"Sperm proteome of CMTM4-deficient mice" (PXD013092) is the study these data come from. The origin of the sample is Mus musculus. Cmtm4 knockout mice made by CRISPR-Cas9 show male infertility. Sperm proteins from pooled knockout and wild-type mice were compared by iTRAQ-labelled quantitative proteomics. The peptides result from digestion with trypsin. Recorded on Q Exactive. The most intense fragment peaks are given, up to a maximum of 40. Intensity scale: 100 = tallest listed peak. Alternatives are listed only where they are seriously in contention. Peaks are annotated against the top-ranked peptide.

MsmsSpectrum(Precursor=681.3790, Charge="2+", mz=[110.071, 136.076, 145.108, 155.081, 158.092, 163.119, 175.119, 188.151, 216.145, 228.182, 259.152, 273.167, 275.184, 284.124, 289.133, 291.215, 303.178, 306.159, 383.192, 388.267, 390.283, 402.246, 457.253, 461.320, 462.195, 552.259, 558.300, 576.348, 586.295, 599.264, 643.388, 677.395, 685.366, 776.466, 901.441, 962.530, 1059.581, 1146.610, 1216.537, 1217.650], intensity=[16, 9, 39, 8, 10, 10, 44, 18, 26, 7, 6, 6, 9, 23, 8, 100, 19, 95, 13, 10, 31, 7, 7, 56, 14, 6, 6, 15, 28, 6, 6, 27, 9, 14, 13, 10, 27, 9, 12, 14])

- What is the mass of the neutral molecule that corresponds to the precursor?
  1360.743 Da [(m/z − 1.00728) × 2].

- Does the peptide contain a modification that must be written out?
  Yes: an iTRAQ 4-plex tag on the N-terminus and an iTRAQ 4-plex tag on K11.

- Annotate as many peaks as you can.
  291.215: y_1; 390.283: y_2; 461.320: y_3; 576.348: y_4; 677.395: y_5; 776.466: y_6; 962.530: y_8; 1059.581: y_9; 1146.610: y_10; 216.145: b_1; 303.178: b_2; 457.253: b_4; 586.295: b_5; 685.366: b_6; 901.441: b_8; 188.151: a_1; 275.184: a_2; 558.300: a_5; 155.081: int PG; 284.124: int PGE; 383.192: int PGEV; 599.264: int PGEVTD; 145.108: intact tag

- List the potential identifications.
  [iTRAQ4plex]-ASPGEVTDAVK[iTRAQ4plex]
ID confidence: confident, 99%
Other contenders: none

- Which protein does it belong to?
  1,5-anhydro-D-fructose reductase (Akr1e2, Q9DCT1), residues 14 to 24.

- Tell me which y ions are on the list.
  y1, y2, y3, y4, y5, y6, y8, y9 and y10.

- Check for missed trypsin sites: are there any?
  It has none.